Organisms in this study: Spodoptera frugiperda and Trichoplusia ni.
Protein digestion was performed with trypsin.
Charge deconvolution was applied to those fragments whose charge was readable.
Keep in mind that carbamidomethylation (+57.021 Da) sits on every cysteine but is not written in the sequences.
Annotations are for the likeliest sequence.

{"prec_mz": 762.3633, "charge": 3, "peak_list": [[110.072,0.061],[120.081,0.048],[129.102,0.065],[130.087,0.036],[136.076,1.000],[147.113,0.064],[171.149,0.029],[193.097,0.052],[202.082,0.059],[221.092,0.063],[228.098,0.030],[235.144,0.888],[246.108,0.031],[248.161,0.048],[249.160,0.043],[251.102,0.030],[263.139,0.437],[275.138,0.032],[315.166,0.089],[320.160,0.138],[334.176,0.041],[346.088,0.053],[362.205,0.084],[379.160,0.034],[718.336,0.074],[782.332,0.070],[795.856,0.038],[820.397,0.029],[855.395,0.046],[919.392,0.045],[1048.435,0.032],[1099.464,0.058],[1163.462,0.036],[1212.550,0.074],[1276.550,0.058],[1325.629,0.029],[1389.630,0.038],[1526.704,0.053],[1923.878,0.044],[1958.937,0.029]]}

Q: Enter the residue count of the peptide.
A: It has 20 residues.

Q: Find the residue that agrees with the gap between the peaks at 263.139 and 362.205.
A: They sit 99.066 apart, and that matches valine (V) (residue mass 99.068).

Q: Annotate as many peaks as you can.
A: 110.072: H immonium; 129.102: y1-H2O; 130.087: y1-NH3; 136.076: Y immonium; 147.113: y1; 193.097: internal GY-CO; 202.082: internal SN; 221.092: internal GY; 235.144: a2; 248.161: y2; 263.139: b2; 315.166: internal LSN; 320.160: internal VGY; 334.176: internal GYL; 362.205: b3; 718.336: y7-CH4SO; 782.332: y7; 795.856: y14²⁺; 855.395: y8-CH4SO; 919.392: y8; 1048.435: y9; 1099.464: y10-CH4SO; 1163.462: y10; 1212.550: y11-CH4SO; 1276.550: y11; 1325.629: y12-CH4SO; 1389.630: y12; 1526.704: y14-CH4SO; 1923.878: b17; 1958.937: y18-CH4SO

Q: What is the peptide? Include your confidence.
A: YVVGYLSNLLDEHGTM[+15.9949]DNTK, confident, 99%

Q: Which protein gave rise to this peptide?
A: SFRICE_003104 (SFRICE_003104, A0A2H1VGH5, Spodoptera frugiperda), residues 270 to 289; the same sequence is also encoded elsewhere (other genes: 1).